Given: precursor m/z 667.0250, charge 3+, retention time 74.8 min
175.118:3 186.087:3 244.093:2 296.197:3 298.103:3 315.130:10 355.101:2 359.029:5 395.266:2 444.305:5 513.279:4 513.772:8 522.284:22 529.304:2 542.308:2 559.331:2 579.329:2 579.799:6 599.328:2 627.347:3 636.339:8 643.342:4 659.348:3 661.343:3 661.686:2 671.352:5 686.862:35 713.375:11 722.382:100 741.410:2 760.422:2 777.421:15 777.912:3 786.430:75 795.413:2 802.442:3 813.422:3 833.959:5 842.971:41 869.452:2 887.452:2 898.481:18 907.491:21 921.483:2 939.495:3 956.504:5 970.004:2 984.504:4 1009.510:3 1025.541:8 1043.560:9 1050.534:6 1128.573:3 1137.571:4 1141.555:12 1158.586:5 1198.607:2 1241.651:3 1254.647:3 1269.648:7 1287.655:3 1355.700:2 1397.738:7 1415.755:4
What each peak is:
- 175.118: y1
- 444.305: y3
- 559.331: y4
- 1043.560: y8
- 522.284: y8++
- 1158.586: y9
- 579.799: y9++
- 636.339: y10++
- 686.862: y11++
- 722.382: y12++
- 786.430: y13++
- 842.971: y14++
- 907.491: y15++
- 643.342: y16+++
- 186.087: b2
- 315.130: b3
- 627.347: b6
- 956.504: b9
- 1198.607: b11
- 542.308: y4-NH3
- 671.352: y5-NH3
- 898.481: y7-NH3
- 1025.541: y8-H2O
- 513.279: y8-H2O++
- 513.772: y8-NH3++
- 1141.555: y9-NH3
- 1254.647: y10-NH3
- 1355.700: y11-NH3
- 713.375: y12-H2O++
- 777.421: y13-H2O++
- 777.912: y13-NH3++
- 833.959: y14-H2O++
- 298.103: b3-NH3
- 661.343: parent-NH3+++
- 244.093: NE internal
Leading candidate: ANELKATIDQNLEDLRR (prob. 0.99)
PTMs: none | Elemental formula: C83H143N27O30 | Error: +1.9 ppm | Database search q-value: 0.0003 | Precursor neutral mass: 1998.053 Da | Residues whose order the peaks leave open: Q10-N11, L12-E13, L15-R16

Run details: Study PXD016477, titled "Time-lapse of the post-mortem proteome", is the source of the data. Derived from Mus musculus. Dentaries cleaned, crushed, HCl-demineralised; pellet resuspended in ammonium bicarbonate/DTT/urea, trypsin digested; nano-LC C18 120 min gradient on Q Exactive, DDA top-10, label-free spectral counting. The sample: strain: CBB6F1; material: mandible (dentary); genotype: wild type; treatment: post-mortem at 21 °C; time: 24 h post-mortem. Protease for the digest: trypsin. Tandem mass spectra were obtained on Q Exactive.